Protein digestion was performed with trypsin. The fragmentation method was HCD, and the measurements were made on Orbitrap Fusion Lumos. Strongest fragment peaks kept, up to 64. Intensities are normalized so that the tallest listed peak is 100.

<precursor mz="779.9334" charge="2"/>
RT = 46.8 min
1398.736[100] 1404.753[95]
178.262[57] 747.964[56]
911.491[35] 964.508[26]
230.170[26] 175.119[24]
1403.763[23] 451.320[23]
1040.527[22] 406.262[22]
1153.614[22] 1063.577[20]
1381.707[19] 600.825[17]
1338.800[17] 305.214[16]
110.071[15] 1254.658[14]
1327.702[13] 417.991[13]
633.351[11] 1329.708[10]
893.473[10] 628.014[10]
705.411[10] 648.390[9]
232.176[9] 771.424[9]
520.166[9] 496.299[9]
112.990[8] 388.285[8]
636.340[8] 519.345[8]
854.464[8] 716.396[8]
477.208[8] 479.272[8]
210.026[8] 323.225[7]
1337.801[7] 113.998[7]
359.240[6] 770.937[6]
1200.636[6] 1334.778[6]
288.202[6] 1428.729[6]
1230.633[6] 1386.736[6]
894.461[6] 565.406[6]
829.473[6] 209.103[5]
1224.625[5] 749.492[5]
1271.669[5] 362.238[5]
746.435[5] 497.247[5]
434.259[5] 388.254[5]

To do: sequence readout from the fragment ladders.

The precursor ion (m/z 779.9334, charge 2+) has a neutral mass of 1557.852 Da.

In the y series, reading runs from the C-terminus and begins at water plus a proton (19.018):
y1 175.119: +156.101 = R
y2 288.202: +113.083 = L/I
y3 359.240: +71.038 = A
y4 496.299: +137.059 = H
y? 854.464: +358.165 = a gap (residues unknown)
y? 911.491: +57.027 = G
y? 1040.527: +129.036 = E
y? 1153.614: +113.087 = L/I
From the last y ion to the whole peptide (MH+): 405.25 = T with the terminal +304.21

b-ion series, N-terminus onward, starting at 1.007 (a proton):
b1 406.262: +405.255 = T with the terminal +304.21
b2 519.345: +113.083 = L/I
b3 648.390: +129.045 = E
b4 705.411: +57.021 = G
b6 893.473: +188.062 = a gap that may be G + M, or S + T (this step gives no order)
b7 964.508: +71.035 = A
b8 1063.577: +99.069 = V
b9 1200.636: +137.059 = H
b10 1271.669: +71.033 = A
From: last b ion; to: whole peptide (MH+ - H2O); difference: 269.18 = a gap that may be L/I + R (this step gives no order)

Reading, N- to C-terminus: (+304.21)-TLEG(188.062 Da)AVHALR (unresolved stretches are given as masses). L = Leu or Ile.

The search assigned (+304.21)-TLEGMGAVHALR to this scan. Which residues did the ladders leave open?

- MG: calculated 188.062, observed 188.062
The peptide's calculated mass is 1557.862 Da.

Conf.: strong, 90%
Peak labels: 175.119 y1; 288.202 y2; 359.240 y3; 496.299 y4; 854.464 y8; 911.491 y9; 1040.527 y10; 1153.614 y11; 406.262 b1; 519.345 b2; 648.390 b3; 705.411 b4; 893.473 b6; 964.508 b7; 1063.577 b8; 1200.636 b9; 600.825 b9²⁺; 1271.669 b10; 636.340 b10²⁺; 479.272 y4-NH3; 894.461 y9-NH3; 770.937 prec-H2O²⁺; 771.424 prec-NH3²⁺; 110.071 immonium H; 305.214 intact tag